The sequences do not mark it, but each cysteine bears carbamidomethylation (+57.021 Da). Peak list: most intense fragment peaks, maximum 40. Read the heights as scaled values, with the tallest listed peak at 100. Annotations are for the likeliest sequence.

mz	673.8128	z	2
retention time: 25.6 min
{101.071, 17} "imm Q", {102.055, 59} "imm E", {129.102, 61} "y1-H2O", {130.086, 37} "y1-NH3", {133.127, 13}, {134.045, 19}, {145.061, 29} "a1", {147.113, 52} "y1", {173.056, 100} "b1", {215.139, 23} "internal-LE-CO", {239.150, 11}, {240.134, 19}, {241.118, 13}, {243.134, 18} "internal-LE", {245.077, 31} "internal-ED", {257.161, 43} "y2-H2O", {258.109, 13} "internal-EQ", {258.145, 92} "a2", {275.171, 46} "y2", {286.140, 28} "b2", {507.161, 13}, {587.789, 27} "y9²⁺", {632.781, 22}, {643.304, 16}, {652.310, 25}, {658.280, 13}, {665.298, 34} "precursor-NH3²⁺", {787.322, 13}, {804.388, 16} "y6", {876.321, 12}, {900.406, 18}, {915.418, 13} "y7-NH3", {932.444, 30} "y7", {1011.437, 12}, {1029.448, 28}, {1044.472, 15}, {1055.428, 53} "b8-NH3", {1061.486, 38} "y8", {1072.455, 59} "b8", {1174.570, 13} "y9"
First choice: (+43.01)-ELEQEREDQK
Confidence: very strong, 99%
Modified residues: carbamylation on the N-terminus
Formula: C53H87N17O24
Calculated monoisotopic mass: 1345.6110 Da
Cleavages seen: 6 of 9
Protein's organism: Homo sapiens
Residues whose order the peaks leave open: E5-D8

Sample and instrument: The analysed material came from Homo sapiens. The sample: material: T lymphocyte nuclei; extract: TiO2 phosphopeptide enrichment; silac mix: resting vs IL-2 stimulated 5 min. The enzyme used for digestion was trypsin. Fragmentation = HCD.